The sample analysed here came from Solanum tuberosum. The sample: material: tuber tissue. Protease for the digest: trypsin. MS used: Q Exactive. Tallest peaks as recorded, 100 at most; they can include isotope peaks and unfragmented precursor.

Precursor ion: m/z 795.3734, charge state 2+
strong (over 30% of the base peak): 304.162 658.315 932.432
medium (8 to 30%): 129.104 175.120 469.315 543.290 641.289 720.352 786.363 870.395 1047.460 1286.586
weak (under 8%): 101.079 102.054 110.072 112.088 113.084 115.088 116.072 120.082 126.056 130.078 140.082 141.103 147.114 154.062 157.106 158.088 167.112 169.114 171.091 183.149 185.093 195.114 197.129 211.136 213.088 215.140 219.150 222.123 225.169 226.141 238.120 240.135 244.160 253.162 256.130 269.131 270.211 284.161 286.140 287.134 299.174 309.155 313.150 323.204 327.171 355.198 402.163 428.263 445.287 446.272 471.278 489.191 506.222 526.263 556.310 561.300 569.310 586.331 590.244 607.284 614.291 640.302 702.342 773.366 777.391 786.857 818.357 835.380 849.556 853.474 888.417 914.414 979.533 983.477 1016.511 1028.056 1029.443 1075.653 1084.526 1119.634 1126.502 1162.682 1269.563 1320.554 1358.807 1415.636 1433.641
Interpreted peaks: 102.054 = imm. E, 112.088 = imm. R-NH3, 175.120 = y(1), 185.093 = internal DP-CO, 197.129 = internal LT-H2O, 213.088 = internal DP, 215.140 = internal LT, 253.162 = b(2)-NH3, 287.134 = y(2)-NH3, 304.162 = y(2), 402.163 = y(3)-NH3, 428.263 = b(4), 489.191 = y(4)-NH3, 506.222 = y(4), 526.263 = b(5)-NH3, 543.290 = b(5), 590.244 = y(5)-NH3, 640.302 = b(6)-H2O, 641.289 = b(6)-NH3, 658.315 = b(6), 702.342 = y(6)-H2O, 720.352 = y(6), 786.363 = p-H2O++, 818.357 = y(7)-NH3, 835.380 = y(7), 870.395 = b(8), 914.414 = y(8)-H2O, 932.432 = y(8), 983.477 = b(9), 1029.443 = y(9)-H2O, 1047.460 = y(9), 1084.526 = b(10), 1269.563 = b(12)-NH3, 1286.586 = b(12), 1320.554 = y(12), 1415.636 = b(13), 1433.641 = y(13)
Match: RLTGDDPDLTSDER
Confidence in the match: firm
Alternatives: none close
Modifications: none | Elemental formula: C63H104N20O28 | Precursor error: -0.4 ppm | Bonds covered: 11 of 13 | Neutral mass: 1588.732 Da
Probably mixed in: KTPVSPEPAVIPPKK/2 at m/z 794.48, with 147.114 = y(1), 469.315 = y(4), 849.556 = y(8), 1075.653 = y(10), 1162.682 = y(11), 1358.807 = y(13)